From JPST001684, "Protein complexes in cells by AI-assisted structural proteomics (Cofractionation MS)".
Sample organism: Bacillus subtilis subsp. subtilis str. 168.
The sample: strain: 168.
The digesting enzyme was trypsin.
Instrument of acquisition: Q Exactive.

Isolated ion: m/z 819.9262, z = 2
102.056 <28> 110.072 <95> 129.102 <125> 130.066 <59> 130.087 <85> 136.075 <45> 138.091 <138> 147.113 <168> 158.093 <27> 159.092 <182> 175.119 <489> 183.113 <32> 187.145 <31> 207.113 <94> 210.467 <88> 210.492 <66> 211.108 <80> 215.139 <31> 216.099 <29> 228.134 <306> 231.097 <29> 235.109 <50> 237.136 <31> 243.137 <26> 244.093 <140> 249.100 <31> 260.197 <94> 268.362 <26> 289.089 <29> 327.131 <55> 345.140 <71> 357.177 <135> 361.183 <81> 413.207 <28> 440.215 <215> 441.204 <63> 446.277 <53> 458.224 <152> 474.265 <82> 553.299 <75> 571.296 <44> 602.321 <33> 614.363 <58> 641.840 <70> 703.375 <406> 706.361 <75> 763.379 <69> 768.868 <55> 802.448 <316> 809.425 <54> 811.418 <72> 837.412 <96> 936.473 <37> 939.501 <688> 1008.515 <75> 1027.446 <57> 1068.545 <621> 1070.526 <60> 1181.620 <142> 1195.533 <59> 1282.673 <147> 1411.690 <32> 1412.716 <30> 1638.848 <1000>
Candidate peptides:
1) LNETIEHVTQLADR 99%
PTMs: none; Molecular formula: C69H115N21O25; Calculated mass: 1637.8373 Da; Bond coverage: 12 of 13; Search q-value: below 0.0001; Protein's organism: Bacillus subtilis
Peak assignments: 175.119 (y1+), 361.183 (y3+), 474.265 (y4+), 602.321 (y5+), 703.375 (y6+), 802.448 (y7+), 939.501 (y8+), 1068.545 (y9+), 1181.620 (y10+), 1282.673 (y11+), 641.840 (y11++), 706.361 (y12++), 763.379 (y13++), 228.134 (b2+), 357.177 (b3+), 458.224 (b4+), 837.412 (b7+), 936.473 (b8+), 158.093 (y1-NH3+), 211.108 (b2-NH3+), 440.215 (b4-H2O+), 441.204 (b4-NH3+), 553.299 (b5-H2O+), 811.418 (precursor-NH3++), 1638.848 (precursor+), 187.145 (internal TI-CO), 215.139 (internal TI), 216.099 (internal NE-CO), 231.097 (internal ET), 237.136 (internal HV), 244.093 (internal NE), 327.131 (internal NET-H2O), 345.140 (internal NET), 102.056 (immonium E), 110.072 (immonium H)